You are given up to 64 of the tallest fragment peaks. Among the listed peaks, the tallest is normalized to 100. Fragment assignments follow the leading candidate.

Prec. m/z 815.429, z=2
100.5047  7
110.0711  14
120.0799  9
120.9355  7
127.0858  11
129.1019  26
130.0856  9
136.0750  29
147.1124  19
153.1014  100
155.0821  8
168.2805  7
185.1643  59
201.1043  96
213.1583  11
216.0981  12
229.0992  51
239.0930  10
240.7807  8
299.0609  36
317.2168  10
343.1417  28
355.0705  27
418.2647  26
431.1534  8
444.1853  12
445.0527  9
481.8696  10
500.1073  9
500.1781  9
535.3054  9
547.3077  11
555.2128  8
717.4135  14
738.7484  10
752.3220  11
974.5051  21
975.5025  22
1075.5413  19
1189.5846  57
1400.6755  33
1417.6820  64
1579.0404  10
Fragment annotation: 147.1124 (y1), 418.2647 (y4), 547.3077 (y5), 717.4135 (y7), 974.5051 (y10), 1189.5846 (y12), 1417.6820 (y14), 213.1583 (b2), 129.1019 (y1-H2O), 130.0856 (y1-NH3), 1400.6755 (y14-NH3), 185.1643 (a2), 343.1417 (PMN internal), 444.1853 (PMNT internal), 975.5025 (y10 iso1)
Match: VLPMNTGAEAVESALK
Estimated confidence: 90%
Modifications: none
Elemental formula: C70H120N18O24S
Calculated mass: 1628.8444 Da
Matched intensity: 43%
Bond coverage: 7 of 15
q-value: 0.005
Source protein: Ornithine aminotransferase (DASC09_019330, A0AAV5QID6)
Precursor neutral mass: 1628.843 Da
Peptide ends: one end was not made by the enzyme
Order not shown by the fragments: V1-L2, P3-M4, N5-T6, G7-E9, A10-V11, S13-L15

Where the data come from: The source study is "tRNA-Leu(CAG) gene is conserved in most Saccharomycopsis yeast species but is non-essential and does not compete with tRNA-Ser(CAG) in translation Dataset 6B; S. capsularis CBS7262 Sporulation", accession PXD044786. Material from Saccharomycopsis capsularis was analysed. The sample: strain: CBS7262; material: cells; treatment: sporulation conditions; medium: YM agar; time: 24 days at 25°C. The peptides result from digestion with trypsin. Instrument | Q Exactive. Fragment peaks have been charge-reduced to 1+ wherever their charge could be determined.